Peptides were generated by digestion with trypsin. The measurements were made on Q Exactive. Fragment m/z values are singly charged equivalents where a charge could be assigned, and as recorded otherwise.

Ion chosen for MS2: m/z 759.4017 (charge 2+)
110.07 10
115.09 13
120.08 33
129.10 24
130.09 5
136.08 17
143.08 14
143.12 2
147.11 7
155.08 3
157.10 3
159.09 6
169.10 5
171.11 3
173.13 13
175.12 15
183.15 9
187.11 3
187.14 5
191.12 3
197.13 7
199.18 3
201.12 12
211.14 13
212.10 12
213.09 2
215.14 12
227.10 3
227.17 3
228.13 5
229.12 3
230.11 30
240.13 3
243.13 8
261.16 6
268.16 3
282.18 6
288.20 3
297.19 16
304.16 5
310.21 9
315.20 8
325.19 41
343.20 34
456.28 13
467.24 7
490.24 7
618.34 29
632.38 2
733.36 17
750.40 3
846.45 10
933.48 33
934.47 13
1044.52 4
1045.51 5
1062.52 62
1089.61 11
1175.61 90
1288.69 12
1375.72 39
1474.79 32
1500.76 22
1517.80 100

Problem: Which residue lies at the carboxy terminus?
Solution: Arginine, i.e. R.

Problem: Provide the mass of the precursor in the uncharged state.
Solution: In daltons, 1516.789, from (m/z − 1.00728) × 2.

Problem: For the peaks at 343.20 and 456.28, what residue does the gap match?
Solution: The two peaks differ by 113.08; this matches leucine or isoleucine (L/I), residue mass 113.08.

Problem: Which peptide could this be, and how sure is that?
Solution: [Carbamyl]-VSILESLDKWER - good

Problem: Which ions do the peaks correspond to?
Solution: 175.12 is y1, 304.16 is y2, 490.24 is y3, 618.34 is y4, 733.36 is y5, 846.45 is y6, 933.48 is y7, 467.24 is y7^2, 1062.52 is y8, 1175.61 is y9, 1288.69 is y10, 1375.72 is y11, 143.08 is b1, 230.11 is b2, 343.20 is b3, 456.28 is b4, 212.10 is b2-18, 325.19 is b3-18, 115.09 is a1, 315.20 is a3, 750.40 is p-18^2, 1517.80 is p, 173.13 is internal-SI-28, 199.18 is internal-IL-28, 201.12 is internal-SI, 215.14 is internal-LE-28, 227.17 is internal-IL, 229.12 is internal-LD, 243.13 is internal-LE, 159.09 is immonium W

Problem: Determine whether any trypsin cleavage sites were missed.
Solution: Yes, 1; the enzyme did not cut after K9.

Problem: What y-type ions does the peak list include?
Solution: y1, y2, y3, y4, y5, y6, y7, y8, y9, y10 and y11.

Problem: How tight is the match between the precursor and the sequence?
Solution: Calculation gives m/z 759.4016, hence an error of +0.2 ppm.

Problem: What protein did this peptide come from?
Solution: Cyclic nucleotide-binding domain-containing protein (NEMVEDRAFT_v1g83866, A7RJW7), residues 247 to 258.